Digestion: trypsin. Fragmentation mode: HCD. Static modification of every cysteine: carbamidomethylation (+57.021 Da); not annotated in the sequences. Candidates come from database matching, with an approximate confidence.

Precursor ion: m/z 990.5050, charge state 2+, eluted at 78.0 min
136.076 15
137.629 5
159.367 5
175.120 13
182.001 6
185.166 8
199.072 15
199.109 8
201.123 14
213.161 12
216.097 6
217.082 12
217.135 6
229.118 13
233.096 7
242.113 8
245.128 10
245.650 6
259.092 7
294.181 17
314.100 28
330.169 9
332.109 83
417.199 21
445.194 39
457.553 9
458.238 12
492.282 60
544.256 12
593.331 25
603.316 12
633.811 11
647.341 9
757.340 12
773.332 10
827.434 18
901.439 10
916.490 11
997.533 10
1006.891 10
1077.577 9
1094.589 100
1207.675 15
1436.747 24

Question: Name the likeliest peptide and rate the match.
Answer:
1. DTDLVNDLPGLSFTPTFK, probability 99%

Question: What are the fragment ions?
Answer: internal LV-CO at 185.166, b2-H2O+ at 199.072, internal TP at 199.109, internal LS at 201.123, internal LV at 213.161, b2+ at 217.082, internal DL at 229.118, y2+ at 294.181, b3-H2O+ at 314.100, b3+ at 332.109, a4+ at 417.199, b4+ at 445.194, y4+ at 492.282, b5+ at 544.256, y5+ at 593.331, internal PGLSFT at 603.316, b7+ at 773.332, y7+ at 827.434, y9+ at 997.533, y10+ at 1094.589, y11+ at 1207.675, y13+ at 1436.747